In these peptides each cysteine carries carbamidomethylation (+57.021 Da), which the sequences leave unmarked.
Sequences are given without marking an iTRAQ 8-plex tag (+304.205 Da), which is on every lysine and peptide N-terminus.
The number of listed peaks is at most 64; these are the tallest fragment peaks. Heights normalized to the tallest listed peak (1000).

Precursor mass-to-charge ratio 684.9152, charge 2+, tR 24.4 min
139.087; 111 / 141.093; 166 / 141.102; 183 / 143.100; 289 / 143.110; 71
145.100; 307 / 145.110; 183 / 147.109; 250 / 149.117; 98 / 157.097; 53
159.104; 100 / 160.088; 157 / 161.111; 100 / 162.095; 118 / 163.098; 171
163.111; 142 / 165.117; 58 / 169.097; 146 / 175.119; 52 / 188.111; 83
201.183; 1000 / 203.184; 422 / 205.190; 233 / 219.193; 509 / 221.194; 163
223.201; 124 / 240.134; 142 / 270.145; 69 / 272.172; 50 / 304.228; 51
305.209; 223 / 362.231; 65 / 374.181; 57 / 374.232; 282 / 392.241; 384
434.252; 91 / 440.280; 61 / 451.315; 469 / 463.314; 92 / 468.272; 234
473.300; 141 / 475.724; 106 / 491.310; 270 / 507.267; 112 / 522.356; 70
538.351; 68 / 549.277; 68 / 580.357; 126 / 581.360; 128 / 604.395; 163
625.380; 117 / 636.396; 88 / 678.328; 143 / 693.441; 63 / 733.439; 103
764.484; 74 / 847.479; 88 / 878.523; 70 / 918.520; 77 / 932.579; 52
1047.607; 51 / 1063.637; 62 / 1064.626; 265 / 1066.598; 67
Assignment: SVIENAK - 0.98
Mods: only the fixed ones
Molecular formula: C46[13C]14H105N15[15N]2O18
Precursor error: -5.5 ppm
Share of listed intensity explained: 22%
Backbone bonds with an ion: 6 of 6
Peaks accounted for:
  305.21 cleaved tag
  392.24 b1
  451.32 y1
  463.31 a2
  473.30 b2-H2O
  491.31 b2
  522.36 y2
  604.40 b3
  636.40 y3
  733.44 b4
  847.48 b5
  878.52 y5
  918.52 b6

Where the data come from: The biological material was derived from Homo sapiens. Conditions of this sample: material: uterosacral ligament connective tissue. Proteins were digested with trypsin. The mass spectrometer was Q Exactive.